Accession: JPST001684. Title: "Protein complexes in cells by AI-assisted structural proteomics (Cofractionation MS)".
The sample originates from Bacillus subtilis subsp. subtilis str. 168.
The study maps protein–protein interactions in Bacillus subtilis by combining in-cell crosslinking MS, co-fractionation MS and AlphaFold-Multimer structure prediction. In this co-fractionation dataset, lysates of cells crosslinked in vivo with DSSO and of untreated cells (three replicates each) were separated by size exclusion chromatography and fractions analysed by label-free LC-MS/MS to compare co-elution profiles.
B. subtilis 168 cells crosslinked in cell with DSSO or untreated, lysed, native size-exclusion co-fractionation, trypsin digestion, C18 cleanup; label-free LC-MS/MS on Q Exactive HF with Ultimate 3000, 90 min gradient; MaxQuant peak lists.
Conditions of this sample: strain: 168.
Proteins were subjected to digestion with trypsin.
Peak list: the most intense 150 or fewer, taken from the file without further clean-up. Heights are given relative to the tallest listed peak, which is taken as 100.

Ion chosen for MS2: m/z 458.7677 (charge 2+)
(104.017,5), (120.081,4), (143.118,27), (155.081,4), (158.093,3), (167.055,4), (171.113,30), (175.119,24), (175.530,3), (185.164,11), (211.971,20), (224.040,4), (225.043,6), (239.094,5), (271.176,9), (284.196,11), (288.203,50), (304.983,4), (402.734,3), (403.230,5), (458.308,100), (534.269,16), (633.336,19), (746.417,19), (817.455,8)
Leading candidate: VALVMDLR
Chance of being right: 99%
Competing matches: none
Modified residues: none
Theoretical neutral mass: 915.5212 Da
Matched intensity: 56%
Bond coverage: 7 of 7
Protein: Nucleotide-binding protein YvcJ (yvcJ, O06973)
Position in protein: 62-69
Marked peaks: 175.12 is y1; 288.20 is y2; 403.23 is y3; 534.27 is y4; 633.34 is y5; 746.42 is y6; 817.46 is y7; 171.11 is b2; 284.20 is b3; 158.09 is y1-17; 271.18 is y2-17; 143.12 is a2